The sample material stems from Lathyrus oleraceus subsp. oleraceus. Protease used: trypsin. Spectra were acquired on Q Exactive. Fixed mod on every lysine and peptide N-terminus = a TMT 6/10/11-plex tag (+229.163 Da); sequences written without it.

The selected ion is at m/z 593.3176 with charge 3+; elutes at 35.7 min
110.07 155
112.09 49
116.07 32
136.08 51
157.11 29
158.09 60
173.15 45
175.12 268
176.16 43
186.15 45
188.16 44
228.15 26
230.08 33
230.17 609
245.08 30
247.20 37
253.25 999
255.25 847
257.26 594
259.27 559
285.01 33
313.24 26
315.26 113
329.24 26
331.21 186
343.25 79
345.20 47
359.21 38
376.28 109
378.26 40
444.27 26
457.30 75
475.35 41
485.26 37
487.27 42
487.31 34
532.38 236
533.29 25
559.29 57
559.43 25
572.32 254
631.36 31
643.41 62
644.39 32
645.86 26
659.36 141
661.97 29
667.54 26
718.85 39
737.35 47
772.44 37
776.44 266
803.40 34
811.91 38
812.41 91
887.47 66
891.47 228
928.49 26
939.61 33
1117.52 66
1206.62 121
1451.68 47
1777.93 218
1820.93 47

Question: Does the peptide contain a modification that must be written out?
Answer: Modifications to report: none.

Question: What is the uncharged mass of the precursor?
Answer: Result 1776.931 Da; calc: (m/z − 1.00728) × 3.

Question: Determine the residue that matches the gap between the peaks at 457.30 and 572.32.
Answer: Delta = 115.02; match: aspartate (D) (residue mass 115.03).

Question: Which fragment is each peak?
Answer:
  112.09 imm(R-NH3)
  157.11 y1-H2O+
  158.09 y1-NH3+
  175.12 y1+
  230.17 intact tag
  315.26 a1+
  331.21 y3++
  343.25 b1+
  457.30 b2+
  532.38 y2+
  572.32 b3+
  631.36 a4+
  643.41 y3-H2O+
  644.39 y3-NH3+
  659.36 b4+
  772.44 b5+
  776.44 y4+
  887.47 b6+
  891.47 y5+
  1117.52 b8+
  1206.62 y8+
  1777.93 parent+

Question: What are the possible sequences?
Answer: LNDSIDDDEKR
Confidence in the match: secure, 99%